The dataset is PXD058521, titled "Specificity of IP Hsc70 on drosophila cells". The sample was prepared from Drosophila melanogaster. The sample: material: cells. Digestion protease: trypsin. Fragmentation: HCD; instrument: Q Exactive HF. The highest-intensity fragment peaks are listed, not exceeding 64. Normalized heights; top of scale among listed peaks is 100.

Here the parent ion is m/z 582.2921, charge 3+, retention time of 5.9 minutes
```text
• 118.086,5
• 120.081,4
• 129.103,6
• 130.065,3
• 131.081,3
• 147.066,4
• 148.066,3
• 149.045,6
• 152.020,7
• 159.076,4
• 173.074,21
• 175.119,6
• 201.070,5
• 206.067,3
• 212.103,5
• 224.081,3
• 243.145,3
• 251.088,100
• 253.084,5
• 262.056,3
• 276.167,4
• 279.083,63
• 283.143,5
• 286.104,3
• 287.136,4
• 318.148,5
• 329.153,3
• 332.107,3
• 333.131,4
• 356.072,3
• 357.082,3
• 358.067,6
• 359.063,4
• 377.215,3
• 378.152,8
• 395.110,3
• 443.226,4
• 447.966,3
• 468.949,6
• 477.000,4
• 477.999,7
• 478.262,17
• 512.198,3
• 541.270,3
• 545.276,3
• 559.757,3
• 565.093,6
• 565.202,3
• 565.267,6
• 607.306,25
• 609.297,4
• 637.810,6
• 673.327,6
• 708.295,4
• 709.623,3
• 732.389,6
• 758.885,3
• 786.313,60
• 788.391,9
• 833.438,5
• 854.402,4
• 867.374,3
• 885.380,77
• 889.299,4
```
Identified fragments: 175.119 = y1 +R; 788.391 = y7; 609.297 = y11^2+; 637.810 = y12^2+ +G; 673.327 = y13^2+ +A; 159.076 = b2 +GT; 287.136 = b4 +AG; 212.103 = b3-H2O; 131.081 = a2; 120.081 = F immonium
Shortlist:
  GTAGLAGPQGFP[Oxidation]GEKGER, long shot